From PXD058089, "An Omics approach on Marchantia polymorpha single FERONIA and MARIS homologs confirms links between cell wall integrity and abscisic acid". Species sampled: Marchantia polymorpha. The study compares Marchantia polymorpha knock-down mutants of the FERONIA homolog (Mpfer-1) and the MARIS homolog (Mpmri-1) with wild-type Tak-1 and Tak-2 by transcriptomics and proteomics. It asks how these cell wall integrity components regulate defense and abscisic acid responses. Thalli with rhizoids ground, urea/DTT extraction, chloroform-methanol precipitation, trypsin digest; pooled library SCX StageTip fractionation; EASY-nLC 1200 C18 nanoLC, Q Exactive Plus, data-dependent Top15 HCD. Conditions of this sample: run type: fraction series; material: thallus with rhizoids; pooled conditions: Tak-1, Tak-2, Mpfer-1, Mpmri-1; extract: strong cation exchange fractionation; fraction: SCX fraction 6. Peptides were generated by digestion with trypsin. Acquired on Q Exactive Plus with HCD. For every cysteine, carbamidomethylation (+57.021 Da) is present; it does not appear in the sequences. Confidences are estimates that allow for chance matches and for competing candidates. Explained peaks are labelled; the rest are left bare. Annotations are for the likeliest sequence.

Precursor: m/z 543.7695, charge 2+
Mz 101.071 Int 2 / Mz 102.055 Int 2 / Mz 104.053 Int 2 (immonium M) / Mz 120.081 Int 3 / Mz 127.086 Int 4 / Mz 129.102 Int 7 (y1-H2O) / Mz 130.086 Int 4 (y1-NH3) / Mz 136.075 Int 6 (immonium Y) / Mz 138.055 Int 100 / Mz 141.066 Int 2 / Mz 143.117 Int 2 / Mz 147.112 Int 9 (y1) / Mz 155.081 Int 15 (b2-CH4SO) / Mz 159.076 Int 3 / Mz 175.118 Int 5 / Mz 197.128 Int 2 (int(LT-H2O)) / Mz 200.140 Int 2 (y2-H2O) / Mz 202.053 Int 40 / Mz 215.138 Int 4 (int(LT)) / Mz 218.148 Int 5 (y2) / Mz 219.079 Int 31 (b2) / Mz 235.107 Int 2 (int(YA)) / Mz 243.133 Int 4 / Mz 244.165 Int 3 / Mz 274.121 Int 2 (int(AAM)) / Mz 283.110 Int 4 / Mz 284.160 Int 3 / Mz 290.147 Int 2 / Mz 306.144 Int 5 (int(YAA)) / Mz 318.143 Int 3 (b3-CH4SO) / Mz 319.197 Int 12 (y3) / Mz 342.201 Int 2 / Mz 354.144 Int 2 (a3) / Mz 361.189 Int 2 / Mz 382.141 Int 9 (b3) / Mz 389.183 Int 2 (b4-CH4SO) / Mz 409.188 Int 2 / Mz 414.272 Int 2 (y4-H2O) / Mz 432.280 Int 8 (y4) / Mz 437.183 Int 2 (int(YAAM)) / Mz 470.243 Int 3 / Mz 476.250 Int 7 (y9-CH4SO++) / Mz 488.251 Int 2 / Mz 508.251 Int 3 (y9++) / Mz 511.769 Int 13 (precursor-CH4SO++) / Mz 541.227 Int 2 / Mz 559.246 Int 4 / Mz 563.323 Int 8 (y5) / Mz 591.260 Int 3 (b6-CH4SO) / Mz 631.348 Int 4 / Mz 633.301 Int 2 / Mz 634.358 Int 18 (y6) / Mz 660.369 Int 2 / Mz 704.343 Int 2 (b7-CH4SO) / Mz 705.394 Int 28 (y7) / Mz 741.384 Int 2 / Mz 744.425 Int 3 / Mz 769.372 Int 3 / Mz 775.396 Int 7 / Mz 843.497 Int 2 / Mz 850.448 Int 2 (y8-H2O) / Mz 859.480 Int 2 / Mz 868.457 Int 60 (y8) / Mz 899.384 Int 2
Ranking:
1) AM[+15.9949]YAAMLTAK [confident, 99%]
Modifications: oxidation on M2
Calculated monoisotopic mass: 1085.5249 Da
Matched intensity: 55%
Cleavages seen: 9 of 9
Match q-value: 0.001
Protein: Tr-type G domain-containing protein (AXG93_1040s1360, A0A176VGF7)
Residues: 713-722
Taxon: Marchantia polymorpha